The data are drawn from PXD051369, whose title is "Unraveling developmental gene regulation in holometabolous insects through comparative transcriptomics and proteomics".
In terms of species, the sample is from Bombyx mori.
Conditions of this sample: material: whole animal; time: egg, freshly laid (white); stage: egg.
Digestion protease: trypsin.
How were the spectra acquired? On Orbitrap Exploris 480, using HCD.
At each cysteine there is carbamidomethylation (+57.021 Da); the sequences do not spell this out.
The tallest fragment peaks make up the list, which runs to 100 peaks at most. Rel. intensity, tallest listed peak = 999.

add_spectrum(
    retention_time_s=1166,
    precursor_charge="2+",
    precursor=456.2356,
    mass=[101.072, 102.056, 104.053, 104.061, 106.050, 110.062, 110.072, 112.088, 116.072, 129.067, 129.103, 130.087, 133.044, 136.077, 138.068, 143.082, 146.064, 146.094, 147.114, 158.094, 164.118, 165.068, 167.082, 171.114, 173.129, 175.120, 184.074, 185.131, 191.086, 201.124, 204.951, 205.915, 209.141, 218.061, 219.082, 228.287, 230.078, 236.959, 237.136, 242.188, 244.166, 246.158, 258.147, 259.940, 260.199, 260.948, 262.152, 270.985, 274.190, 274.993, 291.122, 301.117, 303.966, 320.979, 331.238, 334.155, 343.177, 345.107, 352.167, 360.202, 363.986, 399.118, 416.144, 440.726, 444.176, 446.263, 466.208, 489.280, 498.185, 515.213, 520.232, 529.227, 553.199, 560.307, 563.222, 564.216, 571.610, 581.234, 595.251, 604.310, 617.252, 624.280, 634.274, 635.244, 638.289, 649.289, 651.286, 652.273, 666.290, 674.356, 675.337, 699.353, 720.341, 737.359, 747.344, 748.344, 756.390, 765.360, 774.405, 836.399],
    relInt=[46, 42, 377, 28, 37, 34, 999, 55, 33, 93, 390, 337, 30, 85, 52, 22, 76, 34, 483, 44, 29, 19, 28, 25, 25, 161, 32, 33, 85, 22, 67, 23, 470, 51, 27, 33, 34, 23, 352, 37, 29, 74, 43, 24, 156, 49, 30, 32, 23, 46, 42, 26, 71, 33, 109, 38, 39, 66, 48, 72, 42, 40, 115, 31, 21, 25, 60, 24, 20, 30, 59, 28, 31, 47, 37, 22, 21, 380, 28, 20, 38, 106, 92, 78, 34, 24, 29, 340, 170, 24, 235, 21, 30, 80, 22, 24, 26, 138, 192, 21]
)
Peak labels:
  110.072 imm(H)
  147.114 y1
  209.141 a2
  129.103 y1-H2O
  581.234 b5
  237.136 b2
  652.273 b6
  130.087 y1-NH3
  675.337 y6
  774.405 y7
  260.199 y2
  765.360 b7
  416.144 internal N[Deamidated]NDA
  331.238 y3
  624.280 a6
  737.359 a7
  635.244 b6-NH3
  345.107 internal N[Deamidated]ND
  466.208 b4
  352.167 b3
  560.307 y5
  291.122 b5^2
  334.155 b3-H2O
  242.188 y2-H2O
  563.222 b5-H2O
  230.078 internal N[Deamidated]N
  185.131 internal AL
  301.117 internal NDA
  756.390 y7-H2O
  446.263 y4
  747.344 b7-H2O
  444.176 internal VN[Deamidated]ND
Sequence: HVN[Deamidated]NDALK, probability 99%
Mods: deamidation on N3
Chemical formula: C38H62N12O14
Calculated monoisotopic mass: 910.4508 Da
Precursor mass error: +6.4 ppm
Bonds covered: 7 of 7
Precursor neutral mass: 910.457 Da
Order taken from the database: none